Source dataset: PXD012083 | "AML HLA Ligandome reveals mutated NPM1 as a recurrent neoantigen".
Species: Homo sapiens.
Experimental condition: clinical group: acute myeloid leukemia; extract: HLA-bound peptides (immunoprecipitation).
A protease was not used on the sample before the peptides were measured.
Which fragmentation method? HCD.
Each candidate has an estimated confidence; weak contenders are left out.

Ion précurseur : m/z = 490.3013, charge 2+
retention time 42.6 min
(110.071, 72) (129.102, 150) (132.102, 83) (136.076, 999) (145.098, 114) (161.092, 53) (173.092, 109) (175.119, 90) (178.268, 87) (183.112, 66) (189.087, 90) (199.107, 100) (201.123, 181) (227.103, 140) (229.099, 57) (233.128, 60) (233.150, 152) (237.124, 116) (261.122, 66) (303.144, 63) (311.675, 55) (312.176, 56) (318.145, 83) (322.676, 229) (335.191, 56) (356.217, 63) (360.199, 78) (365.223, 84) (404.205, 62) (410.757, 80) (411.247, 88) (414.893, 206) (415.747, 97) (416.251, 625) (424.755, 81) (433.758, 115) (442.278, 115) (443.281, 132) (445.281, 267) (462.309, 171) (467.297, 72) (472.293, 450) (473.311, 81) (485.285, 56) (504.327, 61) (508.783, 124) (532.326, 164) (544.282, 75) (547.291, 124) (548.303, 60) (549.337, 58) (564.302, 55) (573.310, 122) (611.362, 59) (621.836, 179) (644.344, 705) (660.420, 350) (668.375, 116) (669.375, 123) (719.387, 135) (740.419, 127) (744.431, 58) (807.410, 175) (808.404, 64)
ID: YRIVKSTL
How sure: good, 85%
Could also be: something unlisted (speculative, 15%)
Molecular formula: C45H78N12O12
Calculated mass: 978.5862 Da
Bonds covered: 4 of 7
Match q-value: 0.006
Protein match: Phosphorylase b kinase regulatory subunit beta (PHKB, Q93100)
Precursor neutral mass: 978.588 Da
Peak annotations: 132.102 (y1); 136.076 (imm. Y); 233.150 (y2); 303.144 (b2-17); 365.223 (b6-18^2+); 415.747 (b7-18^2+); 416.251 (internal VKST); 424.755 (b7^2+); 504.327 (a4); 532.326 (b4); 660.420 (b5)